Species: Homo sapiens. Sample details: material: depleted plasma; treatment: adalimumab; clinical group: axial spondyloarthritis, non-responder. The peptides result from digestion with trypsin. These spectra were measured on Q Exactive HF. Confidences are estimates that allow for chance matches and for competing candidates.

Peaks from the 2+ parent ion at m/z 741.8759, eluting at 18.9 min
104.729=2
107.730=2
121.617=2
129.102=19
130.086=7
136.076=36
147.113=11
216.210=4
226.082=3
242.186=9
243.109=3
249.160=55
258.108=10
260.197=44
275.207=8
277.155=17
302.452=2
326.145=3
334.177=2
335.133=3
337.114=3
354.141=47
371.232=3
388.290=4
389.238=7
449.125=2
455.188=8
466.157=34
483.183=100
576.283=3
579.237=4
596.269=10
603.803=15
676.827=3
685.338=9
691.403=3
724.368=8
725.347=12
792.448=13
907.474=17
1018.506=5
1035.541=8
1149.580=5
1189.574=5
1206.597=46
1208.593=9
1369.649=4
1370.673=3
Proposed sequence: IYGNQDTSSQ(deam)LKK (fairly high, 95%)
Chemical formula: C63H103N17O24 | Intensity explained: 49% | Backbone bonds with an ion: 10 of 12 | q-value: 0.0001 | Species: Homo sapiens | Measured neutral mass: 1481.737 Da | Residues the ladder does not order: S8-Q10
Annotated peaks: 129.102 y1-H2O; 130.086 y1-NH3; 136.076 imm Y; 147.113 y1; 242.186 LK internal; 243.109 NQ internal; 249.160 a2; 275.207 y2; 277.155 b2; 334.177 b3; 335.133 YGN internal; 371.232 Q(deam)LK internal; 388.290 y3; 576.283 b5; 603.803 y11++; 676.827 y12-NH3++; 685.338 y12++; 691.403 y6; 792.448 y7; 907.474 y8; 1018.506 y9-NH3; 1035.541 y9; 1149.580 y10; 1189.574 y11-NH3; 1206.597 y11; 1369.649 y12